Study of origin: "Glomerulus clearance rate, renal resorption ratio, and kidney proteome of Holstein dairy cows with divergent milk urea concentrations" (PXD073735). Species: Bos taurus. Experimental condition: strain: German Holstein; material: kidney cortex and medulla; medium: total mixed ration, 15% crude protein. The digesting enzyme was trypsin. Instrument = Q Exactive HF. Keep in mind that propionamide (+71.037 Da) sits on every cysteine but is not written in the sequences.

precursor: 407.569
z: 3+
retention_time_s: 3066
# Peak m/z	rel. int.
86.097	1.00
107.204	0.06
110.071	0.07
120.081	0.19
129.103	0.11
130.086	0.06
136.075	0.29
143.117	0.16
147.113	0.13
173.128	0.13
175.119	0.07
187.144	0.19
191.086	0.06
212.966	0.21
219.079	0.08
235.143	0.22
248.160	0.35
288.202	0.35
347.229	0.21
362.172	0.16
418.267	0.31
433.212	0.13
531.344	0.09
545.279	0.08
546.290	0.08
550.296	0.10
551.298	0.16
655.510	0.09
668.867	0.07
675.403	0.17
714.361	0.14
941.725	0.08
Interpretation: TLM(+15.99)ALGSLAVTK
Estimated probability: 99%
Cleavages seen: 8 of 11 | Organism: Bos taurus | Measured neutral mass: 1219.685 Da
Annotated peaks:
86.097: imm(L/I)
129.103: y_1-H2O+
130.086: y_1-NH3+
147.113: y_1+
187.144: a_2+
191.086: int M(+15.99)A-CO
219.079: int M(+15.99)A
248.160: y_2+
347.229: y_3+
362.172: b_3+
418.267: y_4+
433.212: b_4+
531.344: y_5+
546.290: b_5+
675.403: y_7+